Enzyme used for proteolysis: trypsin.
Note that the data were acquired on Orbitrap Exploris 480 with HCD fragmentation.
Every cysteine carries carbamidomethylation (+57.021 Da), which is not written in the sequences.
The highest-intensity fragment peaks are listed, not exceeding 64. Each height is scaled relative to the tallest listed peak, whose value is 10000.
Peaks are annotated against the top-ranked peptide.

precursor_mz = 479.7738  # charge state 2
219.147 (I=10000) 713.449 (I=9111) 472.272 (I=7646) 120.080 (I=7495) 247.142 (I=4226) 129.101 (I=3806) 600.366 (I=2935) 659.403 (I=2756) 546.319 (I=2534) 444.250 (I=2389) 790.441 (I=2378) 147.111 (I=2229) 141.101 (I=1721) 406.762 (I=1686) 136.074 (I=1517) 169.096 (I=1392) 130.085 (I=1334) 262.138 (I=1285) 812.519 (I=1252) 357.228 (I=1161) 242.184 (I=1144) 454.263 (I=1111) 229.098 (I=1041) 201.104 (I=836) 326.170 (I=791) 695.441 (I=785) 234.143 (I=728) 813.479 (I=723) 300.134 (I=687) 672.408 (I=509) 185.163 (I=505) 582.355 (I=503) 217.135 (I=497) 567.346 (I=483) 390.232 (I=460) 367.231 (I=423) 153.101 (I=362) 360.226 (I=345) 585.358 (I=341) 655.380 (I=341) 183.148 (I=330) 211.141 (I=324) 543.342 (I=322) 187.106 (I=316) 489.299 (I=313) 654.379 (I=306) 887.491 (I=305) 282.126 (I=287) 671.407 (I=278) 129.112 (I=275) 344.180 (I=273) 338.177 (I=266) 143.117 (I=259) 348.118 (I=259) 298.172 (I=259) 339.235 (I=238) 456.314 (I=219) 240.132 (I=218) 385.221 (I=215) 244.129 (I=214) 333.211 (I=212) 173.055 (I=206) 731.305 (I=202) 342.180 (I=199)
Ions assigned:
129.101: y1-H2O
130.085: y1-NH3
141.101: a2
147.111: y1
169.096: b2
234.143: y2
244.129: GVS internal
282.126: b3-H2O
300.134: b3
333.211: y3
342.180: PMI internal
390.232: y4
444.250: y9++
472.272: y5-NH3
489.299: y5
546.319: y6
659.403: y7
790.441: y8
887.491: y9
First choice: APMIGVGVSK, probability 99%
PTMs: none
Intensity explained: 36%
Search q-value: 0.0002
Order not fixed by the main ion series: none
Likely interfering peptide: FVIKPIDK [z=2] - b2 247.142, y2 262.138, b3 360.226, y5 600.366, y6 713.449, y7 812.519, b7 813.479